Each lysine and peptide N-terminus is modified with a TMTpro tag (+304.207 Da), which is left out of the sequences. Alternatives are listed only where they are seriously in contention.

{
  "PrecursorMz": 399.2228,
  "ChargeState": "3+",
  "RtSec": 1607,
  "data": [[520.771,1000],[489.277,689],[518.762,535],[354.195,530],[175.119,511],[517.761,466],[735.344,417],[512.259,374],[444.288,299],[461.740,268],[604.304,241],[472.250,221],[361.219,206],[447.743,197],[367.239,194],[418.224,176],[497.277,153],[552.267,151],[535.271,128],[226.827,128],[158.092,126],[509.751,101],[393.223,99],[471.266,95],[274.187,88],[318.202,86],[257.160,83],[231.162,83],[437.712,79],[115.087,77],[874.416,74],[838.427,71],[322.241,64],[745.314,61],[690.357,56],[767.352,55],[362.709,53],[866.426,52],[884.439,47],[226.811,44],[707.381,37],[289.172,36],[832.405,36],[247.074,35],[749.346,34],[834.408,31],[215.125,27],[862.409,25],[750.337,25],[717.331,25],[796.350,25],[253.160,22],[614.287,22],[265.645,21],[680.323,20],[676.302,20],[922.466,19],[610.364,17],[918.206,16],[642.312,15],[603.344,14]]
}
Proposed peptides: {"RMDQSVR": "firm, 99%"}
Calculated monoisotopic mass: 1194.6464 Da
Mass error: +0.2 ppm
Share of listed intensity explained: 44%
Backbone bonds with an ion: 6 of 6
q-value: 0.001
Neutral mass: 1194.647 Da
Identified fragments: [(158.092, "y1-17"), (175.119, "y1"), (231.162, "b1^2"), (247.074, "internal MD"), (257.160, "y2-17"), (274.187, "y2"), (354.195, "b3^2"), (361.219, "y3"), (418.224, "b4^2"), (461.740, "b5^2"), (471.266, "y4-18"), (472.250, "y4-17"), (489.277, "y4"), (604.304, "y5"), (690.357, "b3-17"), (707.381, "b3"), (717.331, "y6-18"), (735.344, "y6"), (922.466, "b5")]

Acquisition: Protein cleavage by trypsin. Instrument used: Orbitrap Fusion Lumos.